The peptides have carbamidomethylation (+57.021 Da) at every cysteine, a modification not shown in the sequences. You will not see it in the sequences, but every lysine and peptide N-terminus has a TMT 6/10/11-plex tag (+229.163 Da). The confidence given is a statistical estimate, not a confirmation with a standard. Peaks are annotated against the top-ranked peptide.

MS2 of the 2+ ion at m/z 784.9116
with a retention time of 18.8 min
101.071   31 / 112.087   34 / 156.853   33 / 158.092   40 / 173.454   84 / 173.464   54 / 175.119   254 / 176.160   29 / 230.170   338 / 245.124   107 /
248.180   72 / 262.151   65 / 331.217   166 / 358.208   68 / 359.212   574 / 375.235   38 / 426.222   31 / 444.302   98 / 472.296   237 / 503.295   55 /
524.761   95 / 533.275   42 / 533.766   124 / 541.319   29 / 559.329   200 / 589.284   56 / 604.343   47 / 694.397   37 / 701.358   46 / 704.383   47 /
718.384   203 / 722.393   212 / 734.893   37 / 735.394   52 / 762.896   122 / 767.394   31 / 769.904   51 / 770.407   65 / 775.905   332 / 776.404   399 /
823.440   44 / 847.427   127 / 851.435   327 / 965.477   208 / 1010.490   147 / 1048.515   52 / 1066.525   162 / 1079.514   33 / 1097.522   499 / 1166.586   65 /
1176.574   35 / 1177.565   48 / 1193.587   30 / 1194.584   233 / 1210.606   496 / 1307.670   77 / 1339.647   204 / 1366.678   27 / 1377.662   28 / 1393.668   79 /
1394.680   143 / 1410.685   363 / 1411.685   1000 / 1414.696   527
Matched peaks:
* 175.119 = y(1)+ +R
* 262.151 = y(2)+ +S
* 375.235 = y(3)+ +I
* 503.295 = y(4)+ +Q
* 604.343 = y(5)+ +T
* 718.384 = y(6)+ +N
* 847.427 = y(7)+ +E
* 1010.490 = y(8)+ +Y
* 1097.522 = y(9)+ +S
* 1210.606 = y(10)+ +I
* 359.212 = b(1)+ +E
* 472.296 = b(2)+ +I
* 559.329 = b(3)+ +S
* 722.393 = b(4)+ +Y
* 851.435 = b(5)+ +E
* 965.477 = b(6)+ +N
* 1066.525 = b(7)+ +T
* 1194.584 = b(8)+ +Q
* 1307.670 = b(9)+ +I
* 158.092 = y(1)-NH3+
* 245.124 = y(2)-NH3+
* 358.208 = y(3)-NH3+
* 701.358 = y(6)-NH3+
* 1079.514 = y(9)-H2O+
* 1193.587 = y(10)-NH3+
* 541.319 = b(3)-H2O+
* 704.383 = b(4)-H2O+
* 1048.515 = b(7)-H2O+
* 1176.574 = b(8)-H2O+
* 1177.565 = b(8)-NH3+
* 1377.662 = b(10)-NH3+
* 331.217 = a(1)+
* 444.302 = a(2)+
* 694.397 = a(4)+
* 823.440 = a(5)+
* 1166.586 = a(8)+
* 775.905 = precursor-H2O++
* 101.071 = imm. Q
* 112.087 = imm. R-NH3
* 230.170 = tag ion
* 776.404 = precursor-H2O++ iso1
Candidate: EISYENTQISR, 0.99
Formula: C64[13C]4H110N17[15N]O24
Mass error: +2.6 ppm
Share of listed intensity explained: 65%
Bonds covered: 10 of 10
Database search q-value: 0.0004
Protein match: UDP-glucose:glycoprotein glucosyltransferase 1 (UGGT1, Q9NYU2)
Location: 802-812
Taxon: Homo sapiens

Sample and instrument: Sampled organism(s): Homo sapiens. Experimental condition: material: sperm from semen; clinical group: normal. Peptides were generated by digestion with trypsin. Note that the data were acquired on Orbitrap Fusion with HCD fragmentation.